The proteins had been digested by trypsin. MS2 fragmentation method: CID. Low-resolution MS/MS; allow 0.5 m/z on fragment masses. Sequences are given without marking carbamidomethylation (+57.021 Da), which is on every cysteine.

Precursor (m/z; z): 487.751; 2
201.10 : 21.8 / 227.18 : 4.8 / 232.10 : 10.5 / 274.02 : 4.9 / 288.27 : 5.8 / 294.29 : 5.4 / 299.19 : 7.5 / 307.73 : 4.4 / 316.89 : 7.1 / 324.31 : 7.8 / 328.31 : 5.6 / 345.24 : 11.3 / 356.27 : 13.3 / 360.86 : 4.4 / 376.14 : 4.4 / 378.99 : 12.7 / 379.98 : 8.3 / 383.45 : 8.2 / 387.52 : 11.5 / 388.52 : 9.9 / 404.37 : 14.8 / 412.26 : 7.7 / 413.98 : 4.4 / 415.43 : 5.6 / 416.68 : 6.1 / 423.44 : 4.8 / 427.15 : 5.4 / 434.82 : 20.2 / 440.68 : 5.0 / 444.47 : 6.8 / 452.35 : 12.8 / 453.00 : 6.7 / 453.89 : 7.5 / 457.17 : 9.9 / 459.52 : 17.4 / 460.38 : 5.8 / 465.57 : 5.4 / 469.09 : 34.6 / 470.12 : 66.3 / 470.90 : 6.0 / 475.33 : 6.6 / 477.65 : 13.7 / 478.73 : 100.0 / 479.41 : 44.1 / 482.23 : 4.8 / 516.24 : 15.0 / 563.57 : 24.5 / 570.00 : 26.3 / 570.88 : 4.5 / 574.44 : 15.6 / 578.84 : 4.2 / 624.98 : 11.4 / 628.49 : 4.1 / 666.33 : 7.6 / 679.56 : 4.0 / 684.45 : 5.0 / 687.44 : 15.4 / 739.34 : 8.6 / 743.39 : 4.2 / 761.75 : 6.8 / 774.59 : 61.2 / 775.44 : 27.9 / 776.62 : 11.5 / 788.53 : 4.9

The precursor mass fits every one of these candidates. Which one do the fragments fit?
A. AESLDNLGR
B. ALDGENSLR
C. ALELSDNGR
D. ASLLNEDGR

A fits best. Totals of matched b and y ions: 12 for A, 3 for B, 4 for C and 4 for D.

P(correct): 99%
Identified fragments:
mz,ion
232.10,y2
345.24,y3
459.52,y4
574.44,y5
687.44,y6
774.59,y7
452.35,y8^2
201.10,b2
288.27,b3
516.24,b5
743.39,b7
328.31,y3-NH3
478.73,p-H2O^2
460.38,y4+i
775.44,y7+i